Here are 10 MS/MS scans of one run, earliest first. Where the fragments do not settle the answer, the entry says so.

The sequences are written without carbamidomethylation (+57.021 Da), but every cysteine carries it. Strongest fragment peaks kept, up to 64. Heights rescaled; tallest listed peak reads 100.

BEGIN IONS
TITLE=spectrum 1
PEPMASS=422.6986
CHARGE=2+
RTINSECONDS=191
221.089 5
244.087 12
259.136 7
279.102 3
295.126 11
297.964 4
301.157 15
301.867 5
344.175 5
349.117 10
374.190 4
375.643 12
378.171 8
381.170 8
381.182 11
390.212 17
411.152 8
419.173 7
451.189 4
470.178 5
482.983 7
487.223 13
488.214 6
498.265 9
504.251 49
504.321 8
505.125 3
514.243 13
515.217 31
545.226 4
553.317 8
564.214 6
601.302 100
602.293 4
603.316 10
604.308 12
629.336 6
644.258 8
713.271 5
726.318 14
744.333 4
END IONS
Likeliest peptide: ENPNGSAR - 90%
Share of listed intensity explained: 40%
Bond coverage: 3 of 7
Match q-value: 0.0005
Protein's organism: Caulobacter vibrioides
Order not shown by the fragments: E1-N2, G5-R8
Interpreted peaks:
390.212	y(4)+
504.251	y(5)+
601.302	y(6)+
301.157	y(6)++
487.223	y(5)-NH3+

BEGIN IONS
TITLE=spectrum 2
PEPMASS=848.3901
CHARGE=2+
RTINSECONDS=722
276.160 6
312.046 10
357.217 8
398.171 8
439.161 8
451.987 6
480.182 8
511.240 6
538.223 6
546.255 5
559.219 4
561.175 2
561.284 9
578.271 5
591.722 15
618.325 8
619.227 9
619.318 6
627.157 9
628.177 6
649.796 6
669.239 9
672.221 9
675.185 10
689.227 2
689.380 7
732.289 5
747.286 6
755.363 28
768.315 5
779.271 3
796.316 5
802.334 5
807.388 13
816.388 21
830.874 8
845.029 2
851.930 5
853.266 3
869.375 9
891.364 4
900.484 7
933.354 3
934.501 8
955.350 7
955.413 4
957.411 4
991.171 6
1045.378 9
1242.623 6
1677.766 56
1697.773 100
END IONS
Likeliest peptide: EGPNGGM(+15.99)HPNKADEVK - 90%
Share of listed intensity explained: 15%
Bond coverage: 5 of 15
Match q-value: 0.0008
Protein's organism: Caulobacter vibrioides
Order not shown by the fragments: E1-G2, P3-N4, G5-H8, P9-N10, A12-K16
Interpreted peaks:
561.284	y(5)+
689.380	y(6)+
900.484	y(8)+
755.363	y(14)++
398.171	b(4)+
796.316	b(8)+
357.217	y(3)-H2O+
779.271	b(8)-NH3+
768.315	a(8)+

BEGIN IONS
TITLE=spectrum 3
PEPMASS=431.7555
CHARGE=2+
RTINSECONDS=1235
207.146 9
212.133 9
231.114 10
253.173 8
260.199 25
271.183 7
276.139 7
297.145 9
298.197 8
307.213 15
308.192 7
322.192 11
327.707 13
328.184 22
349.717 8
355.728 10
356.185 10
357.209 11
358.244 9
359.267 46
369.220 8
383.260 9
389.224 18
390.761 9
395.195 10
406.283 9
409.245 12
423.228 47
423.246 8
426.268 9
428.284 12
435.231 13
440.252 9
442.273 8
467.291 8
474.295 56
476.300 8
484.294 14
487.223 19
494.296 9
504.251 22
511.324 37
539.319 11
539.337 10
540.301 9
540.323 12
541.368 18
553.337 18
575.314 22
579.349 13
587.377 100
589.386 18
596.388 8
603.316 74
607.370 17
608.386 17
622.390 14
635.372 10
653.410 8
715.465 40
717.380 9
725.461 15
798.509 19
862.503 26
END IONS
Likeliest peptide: M(+15.99)KLDVIK - 99%
Share of listed intensity explained: 37%
Bond coverage: 5 of 6
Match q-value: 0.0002
Protein's organism: Caulobacter vibrioides
Order not shown by the fragments: I6-K7
Interpreted peaks:
260.199	y(2)+
359.267	y(3)+
474.295	y(4)+
587.377	y(5)+
358.244	y(6)++
276.139	b(2)+
389.224	b(3)+
504.251	b(4)+
603.316	b(5)+
440.252	b(4)-CH4SO+
487.223	b(4)-NH3+
539.319	b(5)-CH4SO+
423.246	precursor-NH3++

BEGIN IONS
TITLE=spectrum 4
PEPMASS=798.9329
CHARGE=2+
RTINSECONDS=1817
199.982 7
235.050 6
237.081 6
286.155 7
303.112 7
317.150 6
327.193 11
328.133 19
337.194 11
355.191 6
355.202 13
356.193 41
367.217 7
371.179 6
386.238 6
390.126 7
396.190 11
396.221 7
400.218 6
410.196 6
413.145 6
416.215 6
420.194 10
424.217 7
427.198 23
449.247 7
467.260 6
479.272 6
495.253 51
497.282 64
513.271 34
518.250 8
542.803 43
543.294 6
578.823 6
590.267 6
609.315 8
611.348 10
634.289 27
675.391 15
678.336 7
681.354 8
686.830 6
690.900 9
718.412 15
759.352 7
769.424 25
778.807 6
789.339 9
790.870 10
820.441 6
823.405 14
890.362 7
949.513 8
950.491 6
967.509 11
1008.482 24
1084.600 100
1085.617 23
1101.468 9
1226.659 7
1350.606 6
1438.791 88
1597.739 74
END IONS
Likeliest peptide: GTPVSAPPATASGLSVGK - 90%
Share of listed intensity explained: 35%
Bond coverage: 5 of 17
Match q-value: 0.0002
Protein's organism: Caulobacter vibrioides
Order not shown by the fragments: G1-T2, P3-V4, S5-A6, P7-T10, S12-K18
Interpreted peaks:
718.412	y(8)+
1084.600	y(12)+
542.803	y(12)++
1438.791	y(16)+
355.202	b(4)+
513.271	b(6)+
950.491	b(11)+
424.217	b(5)-H2O+
495.253	b(6)-H2O+

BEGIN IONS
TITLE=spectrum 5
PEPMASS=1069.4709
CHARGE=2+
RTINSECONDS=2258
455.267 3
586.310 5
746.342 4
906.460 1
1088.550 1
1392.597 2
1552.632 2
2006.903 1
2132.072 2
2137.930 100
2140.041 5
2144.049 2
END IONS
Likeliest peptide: MPLLMCPNCDASMQSVQR - 75% or MPLLMCPNCDASM(+15.99)QAVQR - 15%
Interpreted peaks, taking the likeliest candidate:
906.460	y(8)+
1392.597	y(12)+
1552.632	y(13)+
2006.903	y(17)+
455.267	b(4)+
586.310	b(5)+
746.342	b(6)+
2137.930	precursor+

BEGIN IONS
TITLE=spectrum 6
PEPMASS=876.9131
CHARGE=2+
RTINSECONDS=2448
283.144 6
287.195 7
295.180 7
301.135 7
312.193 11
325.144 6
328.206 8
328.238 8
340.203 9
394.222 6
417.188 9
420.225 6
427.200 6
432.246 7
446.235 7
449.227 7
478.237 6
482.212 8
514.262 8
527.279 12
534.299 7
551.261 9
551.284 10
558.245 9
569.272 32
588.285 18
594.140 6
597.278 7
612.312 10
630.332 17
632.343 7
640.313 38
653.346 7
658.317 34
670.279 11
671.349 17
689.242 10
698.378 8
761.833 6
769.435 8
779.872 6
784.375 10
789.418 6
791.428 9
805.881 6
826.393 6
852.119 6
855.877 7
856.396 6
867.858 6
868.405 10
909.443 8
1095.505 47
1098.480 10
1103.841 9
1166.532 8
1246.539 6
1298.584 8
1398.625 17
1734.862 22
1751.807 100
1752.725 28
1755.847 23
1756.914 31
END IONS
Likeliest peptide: SGPLTMAPSQLGMFCR - 90%
Share of listed intensity explained: 26%
Bond coverage: 5 of 15
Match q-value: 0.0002
Protein's organism: Caulobacter vibrioides
Order not shown by the fragments: S1-L4, T5-M6, P8-L11, G12-M13, F14-R16
Interpreted peaks:
482.212	y(3)+
670.279	y(5)+
1095.505	y(9)+
1166.532	y(10)+
1398.625	y(12)+
658.317	b(7)+
569.272	b(6)-H2O+
640.313	b(7)-H2O+
868.405	precursor-NH3++
514.262	internal PLTMA

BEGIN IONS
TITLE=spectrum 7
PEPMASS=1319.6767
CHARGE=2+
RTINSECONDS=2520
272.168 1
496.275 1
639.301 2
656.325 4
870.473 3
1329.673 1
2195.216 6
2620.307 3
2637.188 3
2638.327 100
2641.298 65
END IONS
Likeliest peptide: QDVALEPITAAEAPSAGFPEASLTPR - 60% or other - 40%
Interpreted peaks:
272.168	y(2)+
870.473	y(8)+
1329.673	y(13)+
656.325	b(6)+
639.301	b(6)-NH3+
2638.327	precursor+

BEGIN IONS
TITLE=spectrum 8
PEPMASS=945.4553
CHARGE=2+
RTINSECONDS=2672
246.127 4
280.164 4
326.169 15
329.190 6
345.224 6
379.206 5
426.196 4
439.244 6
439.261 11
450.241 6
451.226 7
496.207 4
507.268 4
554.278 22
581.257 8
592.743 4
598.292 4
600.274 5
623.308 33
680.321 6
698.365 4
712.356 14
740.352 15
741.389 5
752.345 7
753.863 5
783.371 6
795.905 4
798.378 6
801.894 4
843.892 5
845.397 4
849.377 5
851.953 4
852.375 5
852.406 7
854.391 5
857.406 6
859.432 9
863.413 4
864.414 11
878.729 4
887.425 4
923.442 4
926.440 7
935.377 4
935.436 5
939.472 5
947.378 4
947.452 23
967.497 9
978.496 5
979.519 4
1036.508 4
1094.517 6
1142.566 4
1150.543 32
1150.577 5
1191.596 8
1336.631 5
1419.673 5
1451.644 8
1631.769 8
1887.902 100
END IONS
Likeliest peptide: DPLIDWGGLANDYDAVR - 99%
Share of listed intensity explained: 33%
Bond coverage: 9 of 16
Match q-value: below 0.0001
Protein's organism: Caulobacter vibrioides
Order not shown by the fragments: D1-L3, N11-D12, Y13-D14, A15-R17
Interpreted peaks:
345.224	y(3)+
623.308	y(5)+
852.375	y(7)+
1036.508	y(9)+
1150.543	y(11)+
1336.631	y(12)+
1451.644	y(13)+
326.169	b(3)+
439.261	b(4)+
554.278	b(5)+
740.352	b(6)+
854.391	b(8)+
967.497	b(9)+
712.356	a(6)+
Another precursor seems to contribute: GNPTVEVDVILEDGAFGR (2+), giving y(3)+ 379.206, y(4)+ 450.241, y(5)+ 507.268, y(8)+ 864.414, y(11)+ 1191.596

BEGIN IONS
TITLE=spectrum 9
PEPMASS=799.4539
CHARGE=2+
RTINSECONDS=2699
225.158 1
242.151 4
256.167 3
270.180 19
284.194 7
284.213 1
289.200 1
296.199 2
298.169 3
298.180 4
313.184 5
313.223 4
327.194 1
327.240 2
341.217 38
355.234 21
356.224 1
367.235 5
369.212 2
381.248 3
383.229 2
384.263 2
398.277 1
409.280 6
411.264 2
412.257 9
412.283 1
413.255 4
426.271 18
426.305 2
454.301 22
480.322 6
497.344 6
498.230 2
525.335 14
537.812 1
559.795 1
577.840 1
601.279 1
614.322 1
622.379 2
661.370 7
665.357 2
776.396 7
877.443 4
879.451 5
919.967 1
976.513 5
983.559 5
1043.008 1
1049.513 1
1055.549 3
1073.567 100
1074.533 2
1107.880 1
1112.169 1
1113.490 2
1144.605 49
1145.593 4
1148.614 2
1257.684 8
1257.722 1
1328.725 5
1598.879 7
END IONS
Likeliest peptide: AVVAIAPVTDLEMLR - 99%
Share of listed intensity explained: 72%
Bond coverage: 8 of 14
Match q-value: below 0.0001
Protein's organism: Caulobacter vibrioides
Order not shown by the fragments: A1-V3, L11-R15
Interpreted peaks:
661.370	y(5)+
776.396	y(6)+
877.443	y(7)+
976.513	y(8)+
1073.567	y(9)+
1144.605	y(10)+
1257.684	y(11)+
1328.725	y(12)+
270.180	b(3)+
341.217	b(4)+
454.301	b(5)+
525.335	b(6)+
1055.549	y(9)-H2O+
313.223	a(4)+
426.305	a(5)+
497.344	a(6)+
256.167	internal AIA
284.194	internal VAI
355.234	internal VAIA
369.212	internal APVT
381.248	internal IAPV

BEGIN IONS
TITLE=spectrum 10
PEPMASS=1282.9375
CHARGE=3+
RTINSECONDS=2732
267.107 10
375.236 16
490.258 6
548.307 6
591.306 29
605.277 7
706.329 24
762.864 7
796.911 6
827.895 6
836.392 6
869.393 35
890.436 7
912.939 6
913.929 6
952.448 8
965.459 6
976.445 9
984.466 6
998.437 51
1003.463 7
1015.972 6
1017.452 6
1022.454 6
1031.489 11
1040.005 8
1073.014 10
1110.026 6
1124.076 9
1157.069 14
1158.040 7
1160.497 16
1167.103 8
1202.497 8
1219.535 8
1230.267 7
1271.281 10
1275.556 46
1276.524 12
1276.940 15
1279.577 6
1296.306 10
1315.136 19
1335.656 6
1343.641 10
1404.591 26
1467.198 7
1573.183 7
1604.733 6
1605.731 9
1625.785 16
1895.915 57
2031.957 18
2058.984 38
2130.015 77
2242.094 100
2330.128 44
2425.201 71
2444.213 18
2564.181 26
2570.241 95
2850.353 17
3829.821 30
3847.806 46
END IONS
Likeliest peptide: VVVTAQDGAEHAIAFDEAAYALSLEGGYEYDTDTVR - 90%
Share of listed intensity explained: 52%
Bond coverage: 16 of 35
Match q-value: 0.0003
Protein's organism: Caulobacter vibrioides
Order not shown by the fragments: V1-A18, T34-R36
Interpreted peaks:
375.236	y(3)+
490.258	y(4)+
591.306	y(5)+
706.329	y(6)+
869.393	y(7)+
998.437	y(8)+
1275.556	y(11)+
1404.591	y(12)+
1604.733	y(14)+
976.445	y(17)++
912.939	b(18)++
1895.915	b(19)+
2058.984	b(20)+
2130.015	b(21)+
2330.128	b(23)+
1315.136	b(26)++
1343.641	b(27)++
1003.463	y(18)-NH3++
1160.497	y(21)-H2O++
1157.069	b(23)-NH3++
2425.201	b(24)-H2O+
1276.940	precursor-H2O+++
267.107	internal EH
1605.731	y(14)+ isotope

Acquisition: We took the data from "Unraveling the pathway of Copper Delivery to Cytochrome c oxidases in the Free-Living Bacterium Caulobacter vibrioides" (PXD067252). Organism of origin: Caulobacter vibrioides NA1000. The sample: strain: NA1000; material: whole cells. The peptides result from digestion with trypsin. The mass spectrometer used for acquisition was timsTOF Pro.